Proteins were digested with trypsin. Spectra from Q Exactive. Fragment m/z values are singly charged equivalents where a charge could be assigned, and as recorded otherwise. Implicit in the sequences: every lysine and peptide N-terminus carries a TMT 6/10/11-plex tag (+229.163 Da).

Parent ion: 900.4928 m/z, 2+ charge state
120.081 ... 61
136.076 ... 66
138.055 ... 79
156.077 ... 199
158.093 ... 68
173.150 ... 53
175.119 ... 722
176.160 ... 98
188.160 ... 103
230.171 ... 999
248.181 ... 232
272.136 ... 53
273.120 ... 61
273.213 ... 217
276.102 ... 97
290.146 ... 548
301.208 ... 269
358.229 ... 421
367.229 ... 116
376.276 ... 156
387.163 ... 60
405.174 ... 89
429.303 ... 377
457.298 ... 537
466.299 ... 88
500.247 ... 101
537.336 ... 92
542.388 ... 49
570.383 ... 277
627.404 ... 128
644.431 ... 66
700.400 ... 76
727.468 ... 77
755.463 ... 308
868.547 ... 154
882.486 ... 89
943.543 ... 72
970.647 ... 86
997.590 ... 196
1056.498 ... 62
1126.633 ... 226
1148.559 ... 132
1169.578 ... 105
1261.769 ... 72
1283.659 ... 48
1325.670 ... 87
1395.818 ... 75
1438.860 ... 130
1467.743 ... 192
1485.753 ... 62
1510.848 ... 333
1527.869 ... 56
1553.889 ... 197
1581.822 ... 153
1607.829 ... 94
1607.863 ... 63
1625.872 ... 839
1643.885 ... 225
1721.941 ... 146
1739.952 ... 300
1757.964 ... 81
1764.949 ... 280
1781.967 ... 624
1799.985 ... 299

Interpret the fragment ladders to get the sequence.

The precursor ion (m/z 900.4928, charge 2+) has a neutral mass of 1798.971 Da.

Starting from water plus a proton (19.018), the y series reads from the C-terminus:
y1 175.119: +156.101 = R
y2 290.146: +115.027 = D
y3 405.174: +115.028 = D
Interval from the last y ion to the full peptide (MH+): 1394.80 = residues left unassigned

The b series is read from the N-terminus and starts from a proton (1.007):
b1 301.208: +300.201 = A with the terminal +229.16
b2 358.229: +57.021 = G
b3 457.298: +99.069 = V
b4 570.383: +113.085 = L/I
b5 627.404: +57.021 = G
b6 755.463: +128.059 = Q
b7 868.547: +113.084 = L/I
b8 997.590: +129.043 = E
b9 1126.633: +129.043 = E
b11 1395.818: +269.185 = a gap consistent with L/I + R
b12 1510.848: +115.030 = D
b13 1625.872: +115.024 = D
Beyond the last b ion, up to the whole peptide (MH+, less water): 156.10 = R

From these steps alone: AGVLGQLEE<gap 269.185>DDR. Mass does not tell L from I, so L stands for either.

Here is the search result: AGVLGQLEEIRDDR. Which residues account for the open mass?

IR weighs 269.185, for the gap of 269.185.
Whole peptide: calculated 1798.974 Da, measured 1798.971.

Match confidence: almost certain, 99%
Marked peaks:
m/z 230.171: tag ion
m/z 1625.872: b13
m/z 175.119: y1
m/z 290.146: y2
m/z 457.298: b3
m/z 358.229: b2
m/z 429.303: a3
m/z 1510.848: b12
m/z 755.463: b6
m/z 1799.985: prec
m/z 570.383: b4
m/z 301.208: b1
m/z 1126.633: b9
m/z 273.213: a1
m/z 997.590: b8
m/z 868.547: b7
m/z 627.404: b5
m/z 500.247: IRDD internal
m/z 405.174: y3
m/z 727.468: a6
m/z 1395.818: b11
m/z 158.093: y1-NH3
m/z 1607.863: b13-H2O
m/z 273.120: y2-NH3
m/z 387.163: y3-H2O
m/z 272.136: y2-H2O
m/z 542.388: a4